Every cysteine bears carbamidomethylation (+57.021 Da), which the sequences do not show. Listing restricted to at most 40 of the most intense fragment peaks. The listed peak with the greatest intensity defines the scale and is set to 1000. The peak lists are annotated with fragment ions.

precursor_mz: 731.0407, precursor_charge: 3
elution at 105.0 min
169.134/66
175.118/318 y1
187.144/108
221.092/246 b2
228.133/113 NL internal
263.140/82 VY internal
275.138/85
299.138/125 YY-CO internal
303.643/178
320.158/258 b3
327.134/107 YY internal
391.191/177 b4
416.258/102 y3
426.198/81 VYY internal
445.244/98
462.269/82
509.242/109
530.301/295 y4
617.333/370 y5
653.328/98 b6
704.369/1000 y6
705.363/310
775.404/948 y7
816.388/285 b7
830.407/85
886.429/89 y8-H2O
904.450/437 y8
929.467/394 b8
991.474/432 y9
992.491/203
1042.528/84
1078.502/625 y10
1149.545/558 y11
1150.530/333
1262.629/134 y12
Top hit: YGVAVYYIIASSEASSNLQR
Posterior probability: 0.99
Elemental formula: C98H151N25O32; Theoretical neutral mass: 2190.0957 Da; Mass error: +2.1 ppm; Explained intensity: 81%; Cleavages seen: 16 of 19; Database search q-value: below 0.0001; Source protein: Glutamyl-tRNA(Gln) amidotransferase subunit A (gatA, Q8DSG5); Organism: Streptococcus mutans; Stretches of unproven order: Y1-G2, V5-Y6, L18-Q19

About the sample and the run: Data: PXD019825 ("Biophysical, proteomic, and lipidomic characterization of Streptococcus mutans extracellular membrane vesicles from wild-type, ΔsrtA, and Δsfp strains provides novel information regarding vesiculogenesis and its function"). Organism of origin: Streptococcus mutans serotype C. Proteolytic enzyme: trypsin. Spectrometer: Q Exactive HF.